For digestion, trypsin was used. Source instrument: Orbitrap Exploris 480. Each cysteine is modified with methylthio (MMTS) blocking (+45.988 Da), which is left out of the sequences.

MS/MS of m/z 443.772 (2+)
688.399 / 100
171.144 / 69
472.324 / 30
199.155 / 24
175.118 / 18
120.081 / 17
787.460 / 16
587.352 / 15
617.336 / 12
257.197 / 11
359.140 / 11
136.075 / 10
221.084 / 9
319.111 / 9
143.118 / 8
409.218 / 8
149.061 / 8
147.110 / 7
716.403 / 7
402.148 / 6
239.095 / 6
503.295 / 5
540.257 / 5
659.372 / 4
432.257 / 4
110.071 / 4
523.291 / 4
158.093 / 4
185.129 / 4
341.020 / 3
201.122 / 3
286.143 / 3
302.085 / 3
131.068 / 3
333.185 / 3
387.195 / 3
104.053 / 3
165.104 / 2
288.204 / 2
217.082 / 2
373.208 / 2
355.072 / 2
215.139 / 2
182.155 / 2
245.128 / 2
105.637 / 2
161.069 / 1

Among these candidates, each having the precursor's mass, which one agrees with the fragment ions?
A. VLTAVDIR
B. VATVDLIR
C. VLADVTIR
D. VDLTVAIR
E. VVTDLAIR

Best fit: E
Number of matched b and y ions: 3 for A, 3 for B, 3 for C, 3 for D and 6 for E.

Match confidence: secure, 99%
Fragment annotation:
688.399 → y6
472.324 → y4
175.118 → y1
787.460 → y7
587.352 → y5
158.093 → y1-NH3
288.204 → y2